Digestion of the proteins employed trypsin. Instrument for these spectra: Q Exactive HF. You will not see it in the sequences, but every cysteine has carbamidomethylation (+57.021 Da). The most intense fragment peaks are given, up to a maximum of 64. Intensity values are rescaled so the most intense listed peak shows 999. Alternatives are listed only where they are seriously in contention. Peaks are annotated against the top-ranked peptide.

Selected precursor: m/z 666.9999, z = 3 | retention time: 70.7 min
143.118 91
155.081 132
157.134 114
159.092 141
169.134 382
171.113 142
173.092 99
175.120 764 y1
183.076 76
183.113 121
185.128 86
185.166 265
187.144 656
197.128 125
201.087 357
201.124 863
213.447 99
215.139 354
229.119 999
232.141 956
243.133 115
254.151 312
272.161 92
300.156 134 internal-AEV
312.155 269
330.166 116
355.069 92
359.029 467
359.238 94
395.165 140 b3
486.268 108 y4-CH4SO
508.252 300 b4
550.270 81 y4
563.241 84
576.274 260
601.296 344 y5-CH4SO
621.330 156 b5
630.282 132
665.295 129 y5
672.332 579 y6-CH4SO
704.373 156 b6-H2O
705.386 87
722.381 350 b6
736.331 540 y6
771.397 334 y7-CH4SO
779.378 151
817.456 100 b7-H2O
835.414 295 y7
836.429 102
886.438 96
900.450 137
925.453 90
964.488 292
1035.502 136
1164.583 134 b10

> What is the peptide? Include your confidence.
HEQIITLEAEVADM(+15.99)VER
Confidence in the match: 99%
Other candidates: -

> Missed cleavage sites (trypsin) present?
No, none.